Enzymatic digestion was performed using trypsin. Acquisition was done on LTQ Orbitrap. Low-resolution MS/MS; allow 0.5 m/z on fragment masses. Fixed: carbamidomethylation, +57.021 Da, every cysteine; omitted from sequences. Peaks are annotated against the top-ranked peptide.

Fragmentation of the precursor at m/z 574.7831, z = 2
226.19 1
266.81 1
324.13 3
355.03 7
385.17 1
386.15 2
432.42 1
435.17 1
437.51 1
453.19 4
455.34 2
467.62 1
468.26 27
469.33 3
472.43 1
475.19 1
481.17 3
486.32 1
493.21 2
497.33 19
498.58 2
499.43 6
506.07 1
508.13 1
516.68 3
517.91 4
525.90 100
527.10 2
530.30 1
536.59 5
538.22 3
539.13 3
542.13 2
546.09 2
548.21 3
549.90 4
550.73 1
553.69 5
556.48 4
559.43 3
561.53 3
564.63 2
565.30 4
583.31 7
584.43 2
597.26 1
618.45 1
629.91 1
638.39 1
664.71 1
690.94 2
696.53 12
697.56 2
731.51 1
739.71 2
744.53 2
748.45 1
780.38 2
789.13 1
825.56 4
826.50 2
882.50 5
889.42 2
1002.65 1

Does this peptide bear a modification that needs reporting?
Yes. Present: phosphorylation on S1.

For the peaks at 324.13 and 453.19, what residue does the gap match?
Observed difference: 129.06. Matching residue: glutamate (E). Residue mass: 129.04.

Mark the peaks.
y5 = 583.31, y6 = 696.53, y7 = 825.56, y8 = 882.50, b3 = 324.13, b4 = 453.19, b8 = 889.42, b3-H3PO4 = 226.19, b5-H3PO4 = 468.26, b5-H2O = 548.21, b6-H3PO4 = 565.30, a5 = 538.22, precursor-H3PO4 2+ = 525.90, y5 isotope = 584.43, y6 isotope = 697.56, y7 isotope = 826.50

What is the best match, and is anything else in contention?
S(ph)VGELPPELK [0.99]

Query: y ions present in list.
y5, y6, y7 and y8.

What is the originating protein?
E3 ubiquitin ligase PQT3-like (At5g47430, B9DFV2), residues 285 to 294; it is shared, with other genes numbering 5.